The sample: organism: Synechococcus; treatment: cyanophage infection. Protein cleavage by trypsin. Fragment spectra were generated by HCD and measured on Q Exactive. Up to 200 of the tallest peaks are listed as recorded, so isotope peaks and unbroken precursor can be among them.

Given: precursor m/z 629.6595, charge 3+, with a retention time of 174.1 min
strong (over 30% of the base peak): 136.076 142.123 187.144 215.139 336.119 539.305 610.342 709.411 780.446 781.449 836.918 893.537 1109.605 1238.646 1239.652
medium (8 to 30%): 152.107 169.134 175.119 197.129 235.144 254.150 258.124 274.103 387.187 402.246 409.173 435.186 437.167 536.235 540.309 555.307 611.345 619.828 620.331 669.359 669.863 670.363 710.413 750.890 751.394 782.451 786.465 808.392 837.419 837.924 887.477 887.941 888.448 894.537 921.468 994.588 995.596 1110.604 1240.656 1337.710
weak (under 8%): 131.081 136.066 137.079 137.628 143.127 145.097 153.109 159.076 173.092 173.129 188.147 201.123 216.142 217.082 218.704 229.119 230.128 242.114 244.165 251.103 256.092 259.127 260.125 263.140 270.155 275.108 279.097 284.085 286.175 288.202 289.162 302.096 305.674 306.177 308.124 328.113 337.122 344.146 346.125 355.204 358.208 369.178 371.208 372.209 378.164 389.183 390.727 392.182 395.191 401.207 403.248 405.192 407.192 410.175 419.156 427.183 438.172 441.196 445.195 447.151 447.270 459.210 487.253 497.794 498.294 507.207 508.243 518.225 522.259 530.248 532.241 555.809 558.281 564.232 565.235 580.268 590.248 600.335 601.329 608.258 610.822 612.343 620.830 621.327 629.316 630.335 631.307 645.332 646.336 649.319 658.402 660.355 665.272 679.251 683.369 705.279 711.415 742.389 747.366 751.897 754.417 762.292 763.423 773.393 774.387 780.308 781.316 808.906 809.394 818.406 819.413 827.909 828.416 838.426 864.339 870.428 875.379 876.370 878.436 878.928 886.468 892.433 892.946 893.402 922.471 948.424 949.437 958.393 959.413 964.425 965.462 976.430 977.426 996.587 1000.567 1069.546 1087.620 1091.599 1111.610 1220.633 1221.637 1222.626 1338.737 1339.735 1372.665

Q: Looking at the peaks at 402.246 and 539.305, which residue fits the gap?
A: Observed 137.059, residue mass 137.059, matched to histidine (H).

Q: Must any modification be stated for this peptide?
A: No, there is none to report.

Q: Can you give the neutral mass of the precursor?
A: The neutral mass is 1885.957 Da, from (m/z − 1.00728) × 3.

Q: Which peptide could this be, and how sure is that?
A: LTGDYVEDTIAVAHNLR
Probability: 99%
Alternative assignments: none

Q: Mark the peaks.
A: 780.446 [y7+]; 610.342 [y5+]; 187.144 [a2+]; 709.411 [y6+]; 1238.646 [y11+]; 136.076 [Y immonium]; 215.139 [b2+]; 539.305 [y4+]; 781.449 [y7+ 13C]; 336.119 [GDY internal]; 1109.605 [y10+]; 836.918 [y15++]; 1239.652 [y11+ 13C]; 893.537 [y8+]; 619.828 [y11++]; 837.419 [y15++ 13C]; 274.103 [TGD internal]; 611.345 [y5+ 13C]; 669.863 [y12++ 13C]; 669.359 [y12++]; 402.246 [y3+]; 710.413 [y6+ 13C]; 620.331 [y11++ 13C]; 1110.604 [y10+ 13C]; 894.537 [y8+ 13C]; 750.890 [y13++]; 837.924 [y15++ 13C2]; 751.394 [y13++ 13C]; 254.150 [b3-H2O+]; 175.119 [y1+]; 435.186 [GDYV internal]; 197.129 [b2-H2O+]; 437.167 [TGDY internal]; 235.144 [YV-CO internal]; 540.309 [y4+ 13C]; 1337.710 [y12+]; 670.363 [y12++ 13C2]; 782.451 [y7+ 13C2]; 387.187 [b4+]; 1240.656 [y11+ 13C2]; 555.307 [y10++]; 620.830 [y11++ 13C2]; 159.076 [TG internal]; 188.147 [a2+ 13C]; 279.097 [DY internal]; 555.809 [y10++ 13C]; 337.122 [GDY internal 13C]; 610.822 [y11-H2O++]; 201.123 [VE-CO internal]; 875.379 [b8-H2O+]; 612.343 [y5+ 13C2]; 263.140 [YV internal]; 497.794 [y9++]; 976.430 [b9-H2O+]; 288.202 [y2+]; 251.103 [DY-CO internal]; 751.897 [y13++ 13C2]; 390.727 [y7++]; 1220.633 [y11-H2O+]; 1111.610 [y10+ 13C2]; 355.204 [y6++]; 445.195 [VEDT internal]; 328.113 [EDT-H2O internal]; 977.426 [b9-H2O+ 13C]; 838.426 [y15++ 13C3]; 229.119 [VE internal]; 828.416 [y15-H2O++ 13C]; 137.079 [Y immonium 13C]; 346.125 [EDT internal]; 305.674 [y5++]; 498.294 [y9++ 13C]; 378.164 [DYV internal]; 244.165 [a3+]; 827.909 [y15-H2O++]; 763.423 [y7-NH3+]; 1221.637 [y11-H2O+ 13C]; 403.248 [y3+ 13C]; 270.155 [y4++]; 631.307 [b6-H2O+]; 216.142 [b2+ 13C]; 275.108 [TGD internal 13C]; 507.207 [DYVE internal]; 369.178 [b4-H2O+]; 532.241 [b5-H2O+]; 459.210 [EDTI internal]; 711.415 [y6+ 13C2]; 131.081 [TG-CO internal]; 660.355 [y12-H2O++]; 621.327 [a6+]; 217.082 [DT internal]; 558.281 [y15+++]; 649.319 [b6+]; 438.172 [TGDY internal 13C]; 878.436 [y16-H2O++]; 306.177 [y5++ 13C]; 344.146 [VED internal]; 286.175 [TIA internal]; 1091.599 [y10-H2O+]; 392.182 [YVE internal]; 256.092 [TGD-H2O internal]; 447.270 [y8++]